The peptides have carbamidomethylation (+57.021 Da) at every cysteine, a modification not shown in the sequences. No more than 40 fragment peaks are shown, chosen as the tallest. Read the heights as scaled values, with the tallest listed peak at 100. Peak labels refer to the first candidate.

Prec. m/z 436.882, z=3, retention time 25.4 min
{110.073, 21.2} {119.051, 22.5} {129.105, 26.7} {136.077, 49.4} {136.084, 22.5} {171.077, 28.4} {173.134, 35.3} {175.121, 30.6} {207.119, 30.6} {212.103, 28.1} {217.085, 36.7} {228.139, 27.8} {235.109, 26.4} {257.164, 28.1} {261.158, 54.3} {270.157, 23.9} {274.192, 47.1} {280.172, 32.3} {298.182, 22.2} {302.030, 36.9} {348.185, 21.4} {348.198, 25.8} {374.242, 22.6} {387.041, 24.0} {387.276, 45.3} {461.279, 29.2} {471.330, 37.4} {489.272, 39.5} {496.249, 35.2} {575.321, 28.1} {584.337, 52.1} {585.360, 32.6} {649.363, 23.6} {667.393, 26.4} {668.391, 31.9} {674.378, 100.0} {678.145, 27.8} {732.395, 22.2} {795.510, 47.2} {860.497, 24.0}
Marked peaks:
ion	m/z
y1	175.121
y2	274.192
y3	387.276
b2	217.085
y2-17	257.164
b5-18	496.249
Hits:
1) TDPSIM(+15.99)GGM(+15.99)IVR (90%)
Modifications: oxidation on M6 and oxidation on M9 | Elemental formula: C53H93N15O19S2 | Monoisotopic mass: 1307.6214 Da | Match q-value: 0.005 | Protein match: ATP synthase peripheral stalk subunit OSCP, mitochondrial (Atp5po, Q9DB20) | Organism: Mus musculus | Neutral mass: 1307.624 Da | Order taken from the database: T1-D2, P3-M9

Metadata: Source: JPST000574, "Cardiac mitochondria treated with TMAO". The sample was obtained from Mus musculus. Digestion was done with trypsin. Acquired on TripleTOF 5600.